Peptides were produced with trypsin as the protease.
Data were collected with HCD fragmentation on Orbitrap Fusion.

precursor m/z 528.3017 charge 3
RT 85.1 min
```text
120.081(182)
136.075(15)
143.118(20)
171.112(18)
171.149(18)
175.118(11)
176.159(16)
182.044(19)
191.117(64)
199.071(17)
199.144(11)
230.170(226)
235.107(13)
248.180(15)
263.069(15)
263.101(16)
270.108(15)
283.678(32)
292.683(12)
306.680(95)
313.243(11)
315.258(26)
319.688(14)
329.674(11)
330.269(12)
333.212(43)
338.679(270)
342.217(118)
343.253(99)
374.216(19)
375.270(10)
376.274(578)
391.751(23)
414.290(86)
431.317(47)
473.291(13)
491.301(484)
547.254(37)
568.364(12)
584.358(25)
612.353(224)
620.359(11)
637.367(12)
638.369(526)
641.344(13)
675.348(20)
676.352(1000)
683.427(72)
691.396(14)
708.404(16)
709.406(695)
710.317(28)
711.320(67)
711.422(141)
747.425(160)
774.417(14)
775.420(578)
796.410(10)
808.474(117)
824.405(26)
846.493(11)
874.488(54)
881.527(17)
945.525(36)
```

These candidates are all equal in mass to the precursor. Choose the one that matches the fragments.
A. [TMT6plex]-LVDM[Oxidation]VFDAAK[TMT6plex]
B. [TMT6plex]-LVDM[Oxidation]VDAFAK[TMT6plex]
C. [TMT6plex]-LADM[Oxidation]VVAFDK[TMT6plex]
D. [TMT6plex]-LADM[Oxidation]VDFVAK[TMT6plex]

Selected: C, [TMT6plex]-LADM[Oxidation]VVAFDK[TMT6plex]. Compare the matched b and y ions: 2 for A, 3 for B, 12 for C and 6 for D.

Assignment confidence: 0.99
What each peak is: imm. F 120.08; internal VA-28 143.12; internal VA 171.11; internal VV-28 171.15; internal VV 199.14; tag ion 230.17; internal FD-28 235.11; internal DM[Oxidation] 263.07; internal FD 263.10; a1 315.26; y3^2+ 319.69; b1 343.25; y1 376.27; b2 414.29; y2-18 473.29; y2 491.30; b4-64 612.35; y3-18 620.36; y3 638.37; b4 676.35; y4-18 691.40; y4 709.41; b5-64 711.42; a5 747.43; b5 775.42; y5 808.47; a6 846.49; b6 874.49; b7-64 881.53; b7 945.53